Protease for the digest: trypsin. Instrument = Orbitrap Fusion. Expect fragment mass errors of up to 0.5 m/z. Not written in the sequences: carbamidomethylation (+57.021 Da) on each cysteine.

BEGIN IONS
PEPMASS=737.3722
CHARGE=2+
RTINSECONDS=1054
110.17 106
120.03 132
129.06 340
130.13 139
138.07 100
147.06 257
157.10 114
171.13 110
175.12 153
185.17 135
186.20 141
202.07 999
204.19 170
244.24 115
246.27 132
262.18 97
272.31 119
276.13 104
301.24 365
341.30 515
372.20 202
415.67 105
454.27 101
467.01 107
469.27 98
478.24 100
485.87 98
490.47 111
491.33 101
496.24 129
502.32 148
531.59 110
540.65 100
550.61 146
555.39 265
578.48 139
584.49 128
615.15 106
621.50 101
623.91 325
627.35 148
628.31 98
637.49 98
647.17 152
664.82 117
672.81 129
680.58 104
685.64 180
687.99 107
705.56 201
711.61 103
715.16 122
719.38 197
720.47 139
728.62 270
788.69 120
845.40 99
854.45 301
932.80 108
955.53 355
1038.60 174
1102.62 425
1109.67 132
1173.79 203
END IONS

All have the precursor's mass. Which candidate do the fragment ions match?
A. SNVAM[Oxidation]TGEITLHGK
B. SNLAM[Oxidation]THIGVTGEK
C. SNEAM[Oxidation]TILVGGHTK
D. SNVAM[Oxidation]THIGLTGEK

Option A, SNVAM[Oxidation]TGEITLHGK.

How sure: 99%
Labelled peaks: Imm-H at 110.17; y1-H2O at 129.06; y1 at 147.06; b2-NH3 at 185.17; y2-H2O at 186.20; b2 at 202.07; y2 at 204.19; b3 at 301.24; y3 at 341.30; b4 at 372.20; y4 at 454.27; b5-NH3 at 502.32; y5 at 555.39; precursor-H2O^2 at 728.62; y8 at 854.45; y9 at 955.53; y10 at 1102.62; y11 at 1173.79